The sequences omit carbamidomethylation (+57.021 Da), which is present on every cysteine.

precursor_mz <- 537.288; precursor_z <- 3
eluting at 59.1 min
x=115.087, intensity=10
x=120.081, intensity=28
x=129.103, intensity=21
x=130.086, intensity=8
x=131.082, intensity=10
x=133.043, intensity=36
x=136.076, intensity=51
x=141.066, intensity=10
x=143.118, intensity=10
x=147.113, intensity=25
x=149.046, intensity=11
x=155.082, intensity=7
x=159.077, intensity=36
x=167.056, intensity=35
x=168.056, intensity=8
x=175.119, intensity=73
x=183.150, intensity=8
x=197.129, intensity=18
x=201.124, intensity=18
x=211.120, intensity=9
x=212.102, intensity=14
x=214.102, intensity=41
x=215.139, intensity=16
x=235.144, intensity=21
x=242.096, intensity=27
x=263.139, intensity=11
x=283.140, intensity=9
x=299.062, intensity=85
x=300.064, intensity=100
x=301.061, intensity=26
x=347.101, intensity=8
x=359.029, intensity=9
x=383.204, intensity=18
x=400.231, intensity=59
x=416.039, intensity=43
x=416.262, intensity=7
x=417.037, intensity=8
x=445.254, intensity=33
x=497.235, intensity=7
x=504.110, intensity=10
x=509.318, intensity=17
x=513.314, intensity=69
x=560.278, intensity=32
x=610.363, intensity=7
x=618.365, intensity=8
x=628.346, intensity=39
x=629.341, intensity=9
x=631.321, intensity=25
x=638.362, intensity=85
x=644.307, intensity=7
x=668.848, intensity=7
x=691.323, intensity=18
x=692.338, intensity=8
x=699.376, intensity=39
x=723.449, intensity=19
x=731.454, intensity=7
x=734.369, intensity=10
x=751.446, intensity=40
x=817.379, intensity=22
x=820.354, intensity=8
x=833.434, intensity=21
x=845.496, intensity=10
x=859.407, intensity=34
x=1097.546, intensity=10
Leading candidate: ARPLAELCADLPQR
Conf.: 0.99
Other contenders: none close
PTMs: only the fixed ones
Backbone bonds with an ion: 8 of 13
Protein: Phosphoglucomutase/phosphomannomutase alpha/beta/alpha domain I (Pden_4824, A1BBJ1)
Species: Paracoccus denitrificans
Precursor neutral mass: 1608.842 Da
Fragment annotation: 638.362 -> b6, 175.119 -> y1, 513.314 -> y4, 400.231 -> y3, 751.446 -> b7, 699.376 -> y6, 628.346 -> y5, 133.043 -> C(cam) immonium, 859.407 -> y7, 723.449 -> a7, 383.204 -> y3-NH3, 509.318 -> b5, 1097.546 -> b10, 211.120 -> b2-NH3, 347.101 -> int. CAD, 610.363 -> a6

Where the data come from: The sample under study is from Paracoccus denitrificans PD1222. Sample details: strain: PD1222; material: cells; time: mid-exponential phase; extract: SDS lysate, tryptic peptides (SP3). Digestion of the proteins employed trypsin. MS instrument: Q Exactive.